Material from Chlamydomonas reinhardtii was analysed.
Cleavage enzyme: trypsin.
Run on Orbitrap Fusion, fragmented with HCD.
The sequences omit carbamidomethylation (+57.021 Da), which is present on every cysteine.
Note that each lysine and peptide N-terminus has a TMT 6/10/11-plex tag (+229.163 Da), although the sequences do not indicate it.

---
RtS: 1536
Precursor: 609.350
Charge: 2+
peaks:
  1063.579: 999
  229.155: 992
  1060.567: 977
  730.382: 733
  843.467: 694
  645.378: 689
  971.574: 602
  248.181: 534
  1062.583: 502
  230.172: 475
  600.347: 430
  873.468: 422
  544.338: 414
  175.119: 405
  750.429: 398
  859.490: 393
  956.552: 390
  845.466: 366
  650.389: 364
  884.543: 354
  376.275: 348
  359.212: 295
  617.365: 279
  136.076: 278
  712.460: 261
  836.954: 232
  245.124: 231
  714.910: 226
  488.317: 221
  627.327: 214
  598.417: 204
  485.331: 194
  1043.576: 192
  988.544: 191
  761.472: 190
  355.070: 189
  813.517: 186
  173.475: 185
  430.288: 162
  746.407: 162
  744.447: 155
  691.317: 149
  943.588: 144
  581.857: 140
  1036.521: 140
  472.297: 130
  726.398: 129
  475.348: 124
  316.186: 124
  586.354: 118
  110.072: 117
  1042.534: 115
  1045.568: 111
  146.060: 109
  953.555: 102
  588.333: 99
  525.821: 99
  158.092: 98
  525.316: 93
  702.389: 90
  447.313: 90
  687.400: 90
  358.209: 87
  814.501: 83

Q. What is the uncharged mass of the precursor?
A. 1216.685 Da; that is (m/z − 1.00728) times 2.

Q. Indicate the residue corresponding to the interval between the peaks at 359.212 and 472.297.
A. The two peaks differ by 113.085; this matches leucine or isoleucine (L/I), residue mass 113.084.

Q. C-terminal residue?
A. It is arginine (R).

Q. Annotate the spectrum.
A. 175.119 is y1; 488.317 is y4; 617.365 is y5; 746.407 is y6; 859.490 is y7; 359.212 is b1; 472.297 is b2; 730.382 is b4; 843.467 is b5; 956.552 is b6; 1043.576 is b7; 158.092 is y1-NH3; 245.124 is y2-NH3; 358.209 is y3-NH3; 702.389 is a4; 600.347 is parent-H2O++; 230.172 is intact tag

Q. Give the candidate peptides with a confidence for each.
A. EIEELLSR
Confidence: 99%

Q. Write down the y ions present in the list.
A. y1, y4, y5, y6 and y7.

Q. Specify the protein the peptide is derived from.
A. methionine--tRNA ligase (CHLRE_12g487100v5, A0A2K3D2C1), residues 257 to 264.

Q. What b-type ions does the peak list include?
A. b1, b2, b4, b5, b6 and b7.